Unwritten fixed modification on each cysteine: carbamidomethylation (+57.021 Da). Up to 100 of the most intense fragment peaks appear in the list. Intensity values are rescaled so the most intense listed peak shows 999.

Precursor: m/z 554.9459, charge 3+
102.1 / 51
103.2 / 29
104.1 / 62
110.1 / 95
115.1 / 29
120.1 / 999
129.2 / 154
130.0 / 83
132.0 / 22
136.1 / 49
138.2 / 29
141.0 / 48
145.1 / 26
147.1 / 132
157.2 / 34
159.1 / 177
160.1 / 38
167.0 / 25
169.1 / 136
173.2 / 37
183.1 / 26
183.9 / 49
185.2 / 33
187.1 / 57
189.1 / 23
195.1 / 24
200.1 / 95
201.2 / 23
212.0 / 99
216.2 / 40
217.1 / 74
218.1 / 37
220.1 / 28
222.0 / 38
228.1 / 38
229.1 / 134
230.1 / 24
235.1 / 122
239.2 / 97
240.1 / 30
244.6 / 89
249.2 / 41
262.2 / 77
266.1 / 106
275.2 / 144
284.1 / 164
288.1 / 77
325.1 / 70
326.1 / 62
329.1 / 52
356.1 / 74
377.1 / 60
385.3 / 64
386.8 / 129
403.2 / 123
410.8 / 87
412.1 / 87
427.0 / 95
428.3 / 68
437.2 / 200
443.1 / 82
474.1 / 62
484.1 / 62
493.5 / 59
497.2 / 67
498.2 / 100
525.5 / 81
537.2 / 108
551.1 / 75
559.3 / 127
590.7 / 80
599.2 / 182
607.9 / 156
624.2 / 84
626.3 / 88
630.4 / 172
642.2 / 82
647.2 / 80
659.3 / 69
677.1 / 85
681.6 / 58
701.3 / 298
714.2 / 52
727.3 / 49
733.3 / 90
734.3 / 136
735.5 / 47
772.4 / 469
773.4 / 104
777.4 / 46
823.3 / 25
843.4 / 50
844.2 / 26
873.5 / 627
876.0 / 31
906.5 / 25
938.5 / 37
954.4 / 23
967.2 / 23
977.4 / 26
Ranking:
#1 EGDFNNLTAAAFHKK, probability 99%
Mods: none
Precursor error: -0.2 ppm
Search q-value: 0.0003
Precursor neutral mass: 1661.816 Da
Residues the ladder does not order: E1-G2, D3-F4
Ions assigned: 110.1 imm H, 120.1 imm F, 147.1 y1, 159.1 a2, 169.1 b2-H2O, 187.1 b2, 275.2 y2, 284.1 b3-H2O, 386.8 y7^2 or b7-H2O^2, 412.1 y3, 437.2 y8^2 or b8-H2O^2, 559.3 y4, 607.9 y11^2, 626.3 b12^2, 630.4 y5, 677.1 b6, 701.3 y6, 772.4 y7, 773.4 y7 iso1, 873.5 y8

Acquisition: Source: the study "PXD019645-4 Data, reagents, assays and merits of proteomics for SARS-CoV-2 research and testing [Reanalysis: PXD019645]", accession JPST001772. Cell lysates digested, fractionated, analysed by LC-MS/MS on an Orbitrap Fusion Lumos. The peptides come from proteins digested with trypsin. Data acquired on Orbitrap Fusion Lumos. Fragments were measured at unit resolution, so match them within 0.5 m/z.